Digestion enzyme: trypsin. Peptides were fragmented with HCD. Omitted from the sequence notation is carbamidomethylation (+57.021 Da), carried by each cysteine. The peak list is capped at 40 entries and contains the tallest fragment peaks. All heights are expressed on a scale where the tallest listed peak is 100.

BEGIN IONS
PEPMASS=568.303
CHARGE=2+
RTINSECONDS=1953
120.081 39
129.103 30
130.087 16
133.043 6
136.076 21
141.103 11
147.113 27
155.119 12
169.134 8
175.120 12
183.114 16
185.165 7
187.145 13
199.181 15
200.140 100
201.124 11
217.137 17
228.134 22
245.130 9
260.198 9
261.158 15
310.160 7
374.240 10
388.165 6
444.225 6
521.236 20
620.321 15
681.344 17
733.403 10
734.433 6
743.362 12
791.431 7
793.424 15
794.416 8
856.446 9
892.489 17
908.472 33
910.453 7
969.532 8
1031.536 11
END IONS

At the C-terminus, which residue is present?
Lysine (K)

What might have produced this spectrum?
NINLCFLNK (99%)

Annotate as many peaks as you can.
{"immonium F": 120.081, "y1-H2O": 129.103, "y1-NH3": 130.087, "immonium C(cam)": 133.043, "y1": 147.113, "a2": 200.140, "b2": 228.134, "y2": 261.158, "y3": 374.240, "NLC internal": 388.165, "y5": 681.344, "y6": 794.416, "y7": 908.472}
Probably co-isolated: KEEINEIILVGGMTR [z=3] - y1 175.120, y6 620.321, y7 733.403, b6 743.362, b7 856.446, b8 969.532